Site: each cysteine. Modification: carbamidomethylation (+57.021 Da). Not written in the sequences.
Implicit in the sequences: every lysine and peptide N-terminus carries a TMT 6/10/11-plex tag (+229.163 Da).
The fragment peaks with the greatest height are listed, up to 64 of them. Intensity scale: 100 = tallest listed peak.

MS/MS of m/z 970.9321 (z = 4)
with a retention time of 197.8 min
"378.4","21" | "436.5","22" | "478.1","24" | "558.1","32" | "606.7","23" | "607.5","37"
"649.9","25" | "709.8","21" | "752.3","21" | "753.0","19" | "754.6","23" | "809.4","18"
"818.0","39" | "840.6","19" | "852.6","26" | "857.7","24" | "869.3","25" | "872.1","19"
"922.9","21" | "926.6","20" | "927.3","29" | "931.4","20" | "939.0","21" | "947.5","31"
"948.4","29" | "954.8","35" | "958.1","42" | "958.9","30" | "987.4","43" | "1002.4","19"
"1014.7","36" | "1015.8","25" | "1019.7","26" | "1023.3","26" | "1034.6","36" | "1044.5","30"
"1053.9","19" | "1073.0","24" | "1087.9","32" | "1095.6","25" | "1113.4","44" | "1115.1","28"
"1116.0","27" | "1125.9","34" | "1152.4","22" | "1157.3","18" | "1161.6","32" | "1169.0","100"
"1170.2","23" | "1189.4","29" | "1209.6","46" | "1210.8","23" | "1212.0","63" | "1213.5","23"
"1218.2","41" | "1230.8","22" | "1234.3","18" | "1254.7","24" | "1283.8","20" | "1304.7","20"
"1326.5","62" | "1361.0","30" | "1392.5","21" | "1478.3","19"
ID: LTVEEATASVSEGGGLQGISMKDS[Phospho]DEEDEEDD
Confidence in the match: 50%
Runners-up: LTVEEATASVSEGGGLQGIS[Phospho]MKDSDEEDEEDD - 35%
Too few site-determining ions to place the modification firmly.
Protein match: Calcium-dependent secretion activator 1 (Cadps, Q80TJ1) | Protein's organism: Mus musculus | Measured neutral mass: 3879.699 Da
Annotation (top candidate): 818.0 is y11++; 1044.5 is b8; 1115.1 is b21-H2O++; 1169.0 is y20-H3PO4++; 1189.4 is y19++; 1218.2 is y20++; 1230.8 is b10; 1326.5 is y22++

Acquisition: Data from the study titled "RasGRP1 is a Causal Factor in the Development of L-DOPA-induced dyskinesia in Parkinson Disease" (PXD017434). Sample source (organism): Mus musculus. Experimental condition: material: striatum; treatment: L-DOPA; extract: phosphopeptide enrichment (Fe-NTA). Peptides were produced with trypsin as the protease. Data were collected with CID fragmentation on Orbitrap Fusion. MS2 resolution: low (0.5 m/z tolerance).